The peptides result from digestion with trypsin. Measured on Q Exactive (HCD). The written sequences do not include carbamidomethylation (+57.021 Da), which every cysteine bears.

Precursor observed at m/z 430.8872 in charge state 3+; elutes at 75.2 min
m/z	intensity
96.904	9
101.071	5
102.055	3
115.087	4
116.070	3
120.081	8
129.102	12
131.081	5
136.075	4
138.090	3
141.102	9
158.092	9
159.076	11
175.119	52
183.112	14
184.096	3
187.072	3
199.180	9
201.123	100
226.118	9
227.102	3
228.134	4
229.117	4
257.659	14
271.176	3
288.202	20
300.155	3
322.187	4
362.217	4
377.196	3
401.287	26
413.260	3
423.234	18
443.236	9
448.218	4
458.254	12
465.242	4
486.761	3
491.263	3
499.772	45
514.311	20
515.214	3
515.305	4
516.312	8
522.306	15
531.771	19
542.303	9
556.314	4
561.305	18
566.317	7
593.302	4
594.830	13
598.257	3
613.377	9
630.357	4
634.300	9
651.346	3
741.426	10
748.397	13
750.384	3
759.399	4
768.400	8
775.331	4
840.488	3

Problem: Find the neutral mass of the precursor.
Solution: The m/z less the proton mass (1.00728), all multiplied by 3, is 1289.640 Da.

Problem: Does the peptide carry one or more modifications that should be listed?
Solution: Yes. Modification list: oxidation on M3.

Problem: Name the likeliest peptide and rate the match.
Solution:
#1 DLM[+15.9949]REGGDIIR 0.99

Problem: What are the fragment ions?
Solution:
102.055 → E immonium
158.092 → y1-NH3
159.076 → EG-CO internal
175.119 → y1
187.072 → EG internal
201.123 → a2
229.117 → b2
271.176 → y2-NH3
288.202 → y2
401.287 → y3
458.254 → y8++
499.772 → y9-CH4SO++
516.312 → y4
531.771 → y9++
630.357 → y6
759.399 → y7
775.331 → b7

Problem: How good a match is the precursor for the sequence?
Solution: The theoretical m/z is 430.8872, which gives an error of 0.0 ppm.